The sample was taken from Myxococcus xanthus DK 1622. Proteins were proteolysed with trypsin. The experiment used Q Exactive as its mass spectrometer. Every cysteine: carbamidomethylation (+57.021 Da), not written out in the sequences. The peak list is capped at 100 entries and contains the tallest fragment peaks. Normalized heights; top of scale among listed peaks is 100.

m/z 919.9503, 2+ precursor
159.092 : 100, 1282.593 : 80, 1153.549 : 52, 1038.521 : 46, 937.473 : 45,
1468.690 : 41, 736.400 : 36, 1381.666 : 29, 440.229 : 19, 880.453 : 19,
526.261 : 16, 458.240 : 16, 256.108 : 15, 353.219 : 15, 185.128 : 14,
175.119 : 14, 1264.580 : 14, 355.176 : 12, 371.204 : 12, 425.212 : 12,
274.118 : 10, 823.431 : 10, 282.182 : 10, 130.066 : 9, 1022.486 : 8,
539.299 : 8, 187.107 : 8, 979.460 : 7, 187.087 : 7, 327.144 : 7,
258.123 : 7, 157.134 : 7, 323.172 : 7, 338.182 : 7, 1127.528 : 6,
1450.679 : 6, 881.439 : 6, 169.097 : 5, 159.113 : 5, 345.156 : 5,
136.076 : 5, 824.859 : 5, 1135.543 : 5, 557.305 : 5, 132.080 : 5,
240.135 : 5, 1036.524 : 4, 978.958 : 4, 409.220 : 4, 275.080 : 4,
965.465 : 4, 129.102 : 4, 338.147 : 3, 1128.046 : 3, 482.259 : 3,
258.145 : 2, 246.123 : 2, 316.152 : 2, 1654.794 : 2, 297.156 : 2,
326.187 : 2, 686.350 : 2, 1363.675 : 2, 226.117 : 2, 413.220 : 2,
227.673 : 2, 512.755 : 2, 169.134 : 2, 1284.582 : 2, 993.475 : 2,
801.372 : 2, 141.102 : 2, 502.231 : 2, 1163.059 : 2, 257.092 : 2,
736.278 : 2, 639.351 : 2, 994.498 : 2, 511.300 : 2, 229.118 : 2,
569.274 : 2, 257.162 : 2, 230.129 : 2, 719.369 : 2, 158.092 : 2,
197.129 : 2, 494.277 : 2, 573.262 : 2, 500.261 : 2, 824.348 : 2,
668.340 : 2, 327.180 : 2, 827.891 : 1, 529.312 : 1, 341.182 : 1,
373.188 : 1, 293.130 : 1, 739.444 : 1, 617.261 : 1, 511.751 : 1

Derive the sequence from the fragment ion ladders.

Charge 2+ and m/z 919.9503 put the neutral mass of the precursor at 1837.886 Da.

y series, reading in from the C-terminus, initial value water plus a proton (19.018):
y1 175.119: +156.101 = R
y2 338.182: +163.063 = Y
y3 425.212: +87.030 = S
y4 526.261: +101.049 = T
y5 639.351: +113.090 = L/I
y6 736.400: +97.049 = P
y7 823.431: +87.031 = S
y8 880.453: +57.022 = G
y9 937.473: +57.020 = G
y10 1038.521: +101.048 = T
y11 1153.549: +115.028 = D
y12 1282.593: +129.044 = E
y13 1381.666: +99.073 = V
y14 1468.690: +87.024 = S
Last y ion to whole peptide (MH+): 370.20 = an unread stretch

b ladder from the N-terminus, baseline proton = 1.007:
b2 185.128: +184.121 = tentatively A + L/I, order unknown
b3 371.204: +186.076 = W
b4 458.240: +87.036 = S
b5 557.305: +99.065 = V
b6 686.350: +129.045 = E
b7 801.372: +115.022 = D

Sequence with mass gaps: <gap 184.121>WSVEDTGGSPLTSYR. I and L are not distinguished.

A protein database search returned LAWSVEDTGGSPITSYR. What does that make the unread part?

Gap 184.121 -> LA (184.121)
The whole peptide comes to 1837.885 Da, against 1837.886 measured.

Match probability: 0.99
Annotated peaks: 175.12 is y1, 338.18 is y2, 425.21 is y3, 526.26 is y4, 639.35 is y5, 736.40 is y6, 823.43 is y7, 880.45 is y8, 937.47 is y9, 1038.52 is y10, 1153.55 is y11, 1282.59 is y12, 1381.67 is y13, 1468.69 is y14, 827.89 is y15(2+), 185.13 is b2, 371.20 is b3, 458.24 is b4, 557.31 is b5, 686.35 is b6, 801.37 is b7, 158.09 is y1-17, 719.37 is y6-17, 1135.54 is y11-18, 1264.58 is y12-18, 1450.68 is y14-18, 440.23 is b4-18, 539.30 is b5-18, 668.34 is b6-18, 157.13 is a2, 529.31 is a5, 159.11 is SV-28 internal, 169.10 is SV-18 internal, 187.11 is SV internal, 229.12 is VE internal, 230.13 is AW-28 internal, 246.12 is WS-28 internal, 256.11 is WS-18 internal, 258.12 is AW internal, 274.12 is WS internal, 316.15 is SVE internal, 327.14 is AWS-18 internal, 345.16 is AWS internal, 355.18 is WSV-18 internal, 373.19 is WSV internal, 502.23 is WSVE internal, 136.08 is Imm-Y, 159.09 is Imm-W